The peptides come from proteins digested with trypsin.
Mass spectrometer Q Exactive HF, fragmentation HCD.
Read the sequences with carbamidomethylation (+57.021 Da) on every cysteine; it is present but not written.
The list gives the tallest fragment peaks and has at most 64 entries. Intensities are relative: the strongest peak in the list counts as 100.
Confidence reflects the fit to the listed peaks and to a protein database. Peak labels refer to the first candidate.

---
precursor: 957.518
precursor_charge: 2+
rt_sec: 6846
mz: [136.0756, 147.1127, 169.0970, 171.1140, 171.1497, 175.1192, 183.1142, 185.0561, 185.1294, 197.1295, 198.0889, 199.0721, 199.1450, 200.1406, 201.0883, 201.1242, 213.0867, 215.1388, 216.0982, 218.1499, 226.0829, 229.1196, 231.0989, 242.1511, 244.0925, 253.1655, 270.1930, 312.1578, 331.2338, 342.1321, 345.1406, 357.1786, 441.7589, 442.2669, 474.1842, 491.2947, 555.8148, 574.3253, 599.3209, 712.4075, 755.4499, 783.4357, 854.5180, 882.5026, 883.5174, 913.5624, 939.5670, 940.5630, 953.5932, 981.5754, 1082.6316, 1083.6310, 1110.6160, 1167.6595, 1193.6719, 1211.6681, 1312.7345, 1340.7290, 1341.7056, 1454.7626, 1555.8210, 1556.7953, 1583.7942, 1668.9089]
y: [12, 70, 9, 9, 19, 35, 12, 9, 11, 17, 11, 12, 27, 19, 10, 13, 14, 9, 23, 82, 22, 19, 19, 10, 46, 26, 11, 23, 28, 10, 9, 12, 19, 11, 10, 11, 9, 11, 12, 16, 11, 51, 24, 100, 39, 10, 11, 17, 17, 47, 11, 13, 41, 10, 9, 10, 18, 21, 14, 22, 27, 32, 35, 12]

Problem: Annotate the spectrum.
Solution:
y1	147.11
y2	218.15
y3	331.23
y5	574.33
b2	270.19
b5	599.32
b6	712.41
b7	783.44
b8	882.50
b8²⁺	441.76
b9	981.58
b9²⁺	491.29
b10	1110.62
b10²⁺	555.81
b11	1211.67
b12	1340.73
b13	1454.76
b14	1583.79
y2-H2O	200.14
y2-NH3	201.12
y4-H2O	442.27
y14-NH3	1556.80
b2-NH3	253.17
b11-H2O	1193.67
a8	854.52
a10	1082.63
AV internal	171.11
VV-CO internal	171.15
LA internal	185.13
VV internal	199.15
AE internal	201.09
ET-H2O internal	213.09
EN-CO internal	216.10
EN-H2O internal	226.08
VE internal	229.12
ET internal	231.10
EN internal	244.09
TEN internal	345.14
NEL internal	357.18
ETEN internal	474.18
a10 13C	1083.63

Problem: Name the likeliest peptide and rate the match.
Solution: IRAEELAVVETENELAK
Assignment confidence: secure
Close rivals: nothing close

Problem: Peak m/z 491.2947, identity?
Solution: You are looking at b9²⁺ at m/z 491.2947, which corresponds to the first 9 residues (IRAEELAVV), charge 2+.

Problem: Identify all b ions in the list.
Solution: b2, b5, b6, b7, b8, b9, b10, b11, b12, b13 and b14.

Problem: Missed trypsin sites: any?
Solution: 1; cleavage was missed after R2.